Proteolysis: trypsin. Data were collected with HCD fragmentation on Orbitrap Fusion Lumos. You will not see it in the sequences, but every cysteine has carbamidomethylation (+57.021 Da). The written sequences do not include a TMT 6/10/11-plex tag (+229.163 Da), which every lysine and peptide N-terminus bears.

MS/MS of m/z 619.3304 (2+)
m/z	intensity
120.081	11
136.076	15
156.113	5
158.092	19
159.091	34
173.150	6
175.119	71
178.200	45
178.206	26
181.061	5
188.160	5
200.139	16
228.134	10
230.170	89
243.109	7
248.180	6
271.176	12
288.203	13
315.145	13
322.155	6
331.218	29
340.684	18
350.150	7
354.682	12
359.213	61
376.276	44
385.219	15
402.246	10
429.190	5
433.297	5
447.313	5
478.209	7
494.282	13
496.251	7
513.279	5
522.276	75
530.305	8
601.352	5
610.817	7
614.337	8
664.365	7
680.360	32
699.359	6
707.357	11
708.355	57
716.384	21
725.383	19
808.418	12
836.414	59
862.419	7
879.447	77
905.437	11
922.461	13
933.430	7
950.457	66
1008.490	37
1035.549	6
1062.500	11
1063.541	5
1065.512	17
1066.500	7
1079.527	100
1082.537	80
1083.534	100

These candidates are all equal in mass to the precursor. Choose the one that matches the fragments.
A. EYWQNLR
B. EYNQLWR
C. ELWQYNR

Answer: A
Matched b and y ion counts: 12 for A, 6 for B and 4 for C.

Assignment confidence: high, 99%
Ions assigned: 136.076 (Imm-Y); 158.092 (y1-NH3); 159.091 (Imm-W); 175.119 (y1); 200.139 (int(NL-CO)); 228.134 (int(NL)); 230.170 (whole tag); 243.109 (int(QN)); 271.176 (y2-NH3); 288.203 (y2); 315.145 (int(WQ)); 322.155 (int(YW-CO)); 331.218 (a1); 350.150 (int(YW)); 359.213 (b1); 385.219 (y3-NH3); 402.246 (y3); 429.190 (int(WQN)); 478.209 (int(YWQ)); 494.282 (a2); 513.279 (y4-NH3); 522.276 (b2); 530.305 (y4); 610.817 (prec-NH3(2+)); 680.360 (a3); 699.359 (y5-NH3); 708.355 (b3); 716.384 (y5); 808.418 (a4); 836.414 (b4); 862.419 (y6-NH3); 879.447 (y6); 922.461 (a5); 933.430 (b5-NH3); 950.457 (b5); 1035.549 (a6); 1063.541 (b6)